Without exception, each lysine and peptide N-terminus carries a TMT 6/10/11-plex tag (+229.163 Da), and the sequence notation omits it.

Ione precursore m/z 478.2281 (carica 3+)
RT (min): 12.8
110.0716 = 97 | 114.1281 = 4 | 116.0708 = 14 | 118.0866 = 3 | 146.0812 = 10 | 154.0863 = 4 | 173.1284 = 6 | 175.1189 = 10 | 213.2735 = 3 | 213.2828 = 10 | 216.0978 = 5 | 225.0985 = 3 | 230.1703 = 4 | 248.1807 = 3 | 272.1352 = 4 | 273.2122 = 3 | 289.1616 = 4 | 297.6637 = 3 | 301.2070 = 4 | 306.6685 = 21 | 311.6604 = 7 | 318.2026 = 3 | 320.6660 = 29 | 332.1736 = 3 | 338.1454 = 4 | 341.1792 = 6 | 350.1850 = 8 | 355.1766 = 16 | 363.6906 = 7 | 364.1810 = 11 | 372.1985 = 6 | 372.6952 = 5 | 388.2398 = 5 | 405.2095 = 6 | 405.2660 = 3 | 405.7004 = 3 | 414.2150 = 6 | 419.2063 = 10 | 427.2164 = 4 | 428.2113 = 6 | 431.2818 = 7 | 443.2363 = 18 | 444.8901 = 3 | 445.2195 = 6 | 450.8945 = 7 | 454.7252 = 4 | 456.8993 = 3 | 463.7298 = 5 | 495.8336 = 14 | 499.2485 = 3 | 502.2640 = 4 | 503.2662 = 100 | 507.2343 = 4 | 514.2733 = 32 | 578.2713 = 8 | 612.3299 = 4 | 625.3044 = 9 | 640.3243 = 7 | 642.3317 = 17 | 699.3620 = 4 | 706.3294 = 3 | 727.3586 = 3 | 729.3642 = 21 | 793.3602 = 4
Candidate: ASDHSQAAM[+15.9949]NR [0.99]
PTMs: oxidation on M9; Share of listed intensity explained: 71%; Taxon: Equus caballus
Annotated peaks: 175.1189 [y1], 289.1616 [y2], 507.2343 [y4], 578.2713 [y5], 706.3294 [y6], 793.3602 [y7], 301.2070 [b1], 388.2398 [b2], 503.2662 [b3], 640.3243 [b4], 320.6660 [b4++], 727.3586 [b5], 364.1810 [b5++], 428.2113 [b6++], 463.7298 [b7++], 499.2485 [b8++], 272.1352 [y2-NH3], 372.1985 [y3-CH4SO], 443.2363 [y4-CH4SO], 514.2733 [y5-CH4SO], 642.3317 [y6-CH4SO], 729.3642 [y7-CH4SO], 311.6604 [b4-H2O++], 355.1766 [b5-H2O++], 419.2063 [b6-H2O++], 454.7252 [b7-H2O++], 273.2122 [a1], 612.3299 [a4], 699.3620 [a5], 456.8993 [precursor-CH4SO+++], 216.0978 [internal-SQ], 225.0985 [internal-HS], 110.0716 [H immonium], 230.1703 [intact tag]

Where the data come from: This one is from Equus caballus. The study asks which molecular changes drive myofibrillar myopathy (MFM) in Warmblood horses. Gluteus medius biopsies from 5 MFM and 4 control Warmblood horses were profiled by TMT10 quantitative proteomics alongside a separate mRNA-seq dataset. Conditions of this sample: strain: Warmblood; material: gluteus medius muscle; mixed groups: myofibrillar myopathy and control horses in one TMT10 set; extract: RIPA buffer protein extract, tryptic peptides. The enzyme used for digestion was trypsin. The experiment used Q Exactive HF as its mass spectrometer.